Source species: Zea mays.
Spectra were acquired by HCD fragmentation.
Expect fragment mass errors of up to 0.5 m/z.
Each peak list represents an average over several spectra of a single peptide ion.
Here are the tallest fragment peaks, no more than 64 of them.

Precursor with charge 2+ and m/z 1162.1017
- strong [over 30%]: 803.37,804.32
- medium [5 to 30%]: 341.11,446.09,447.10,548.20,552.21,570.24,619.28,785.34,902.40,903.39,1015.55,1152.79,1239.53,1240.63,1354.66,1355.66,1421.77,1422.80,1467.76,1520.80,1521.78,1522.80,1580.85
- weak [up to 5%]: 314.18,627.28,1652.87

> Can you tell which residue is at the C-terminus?
K, lysine.

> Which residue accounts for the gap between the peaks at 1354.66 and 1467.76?
Gap of 113.10 observed, consistent with residue mass 113.08 for leucine or isoleucine (L/I).

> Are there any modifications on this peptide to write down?
Yes. To be listed: carbamidomethylation on C2.

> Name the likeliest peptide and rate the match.
IC[Carbamidomethyl]DGILALLDSHLVPSAGGAESK - 99%

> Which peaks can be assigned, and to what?
548.20 = y6, 619.28 = y7, 803.37 = y9, 902.40 = y10, 1015.55 = y11, 1239.53 = y13, 1354.66 = y14, 1467.76 = y15, 1580.85 = y16, 446.09 = b4, 1421.77 = b13, 1520.80 = b14, 785.34 = y9-H2O, 447.10 = b4 isotope, 804.32 = y9 isotope, 903.39 = y10 isotope, 1240.63 = y13 isotope, 1355.66 = y14 isotope, 1422.80 = b13 isotope, 1521.78 = b14 isotope

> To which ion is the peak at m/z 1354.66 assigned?
The m/z 1354.66 peak is y14, meaning the last 14 residues (DSHLVPSAGGAESK), charge 1+.

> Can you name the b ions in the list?
b4, b13 and b14.

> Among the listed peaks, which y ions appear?
y6, y7, y9, y10, y11, y13, y14, y15 and y16.